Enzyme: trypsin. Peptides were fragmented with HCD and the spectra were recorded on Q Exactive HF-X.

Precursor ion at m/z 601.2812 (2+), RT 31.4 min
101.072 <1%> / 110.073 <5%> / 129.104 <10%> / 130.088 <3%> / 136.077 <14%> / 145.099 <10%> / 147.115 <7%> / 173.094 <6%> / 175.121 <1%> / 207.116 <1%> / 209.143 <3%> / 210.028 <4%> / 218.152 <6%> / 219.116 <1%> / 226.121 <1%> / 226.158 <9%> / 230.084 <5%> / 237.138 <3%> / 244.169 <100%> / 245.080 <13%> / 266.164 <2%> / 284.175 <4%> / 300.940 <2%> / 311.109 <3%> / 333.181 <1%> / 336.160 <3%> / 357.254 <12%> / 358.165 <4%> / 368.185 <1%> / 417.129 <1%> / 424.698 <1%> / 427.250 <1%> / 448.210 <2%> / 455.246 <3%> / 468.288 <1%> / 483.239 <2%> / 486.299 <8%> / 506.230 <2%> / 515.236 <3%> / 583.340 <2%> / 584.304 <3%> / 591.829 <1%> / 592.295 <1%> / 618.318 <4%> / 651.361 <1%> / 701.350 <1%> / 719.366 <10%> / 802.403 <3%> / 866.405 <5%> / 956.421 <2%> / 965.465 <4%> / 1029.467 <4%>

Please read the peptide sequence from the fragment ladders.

The precursor, m/z 601.2812 with charge state 2+, has neutral mass 1200.548 Da.

Reading from the C-terminal end, the y series starts at water plus a proton (19.018):
y1 147.115: +128.097 = K
y2 218.152: +71.037 = A
y3 333.181: +115.029 = D
y4 448.210: +115.029 = D
y6 618.318: +170.108 = a gap, perhaps A + V, or G + L/I
y7 719.366: +101.048 = T
y8 866.405: +147.039 = M(+15.99)
y9 1029.467: +163.062 = Y
Gap between the last y ion and the whole peptide (MH+): 172.09 = a gap, perhaps A + T

b series, read from the N-terminus, beginning at a proton (1.007):
b2 173.094: +172.087 = a gap, perhaps A + T
b3 336.160: +163.066 = Y

Result: (172.087 Da)YM(ox)T(170.108 Da)DDAK, incomplete where a mass is shown.

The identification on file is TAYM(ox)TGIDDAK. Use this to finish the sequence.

- TA: calculated 172.085, observed 172.087
- GI: calculated 170.106, observed 170.108
Calculated mass 1200.533 Da; observed 1200.548 Da.

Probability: 0.99
Fragment assignments: y1-H2O (129.104), y1-NH3 (130.088), immonium Y (136.077), a2 (145.099), y1 (147.115), b2 (173.094), y2 (218.152), y3 (333.181), b3 (336.160), y8-H2O²⁺ (424.698), y4 (448.210), y9-CH4SO²⁺ (483.239), y9-H2O²⁺ (506.230), y9²⁺ (515.236), y6 (618.318), y7-H2O (701.350), y7 (719.366), y8-CH4SO (802.403), y8 (866.405), y9-CH4SO (965.465), y9 (1029.467)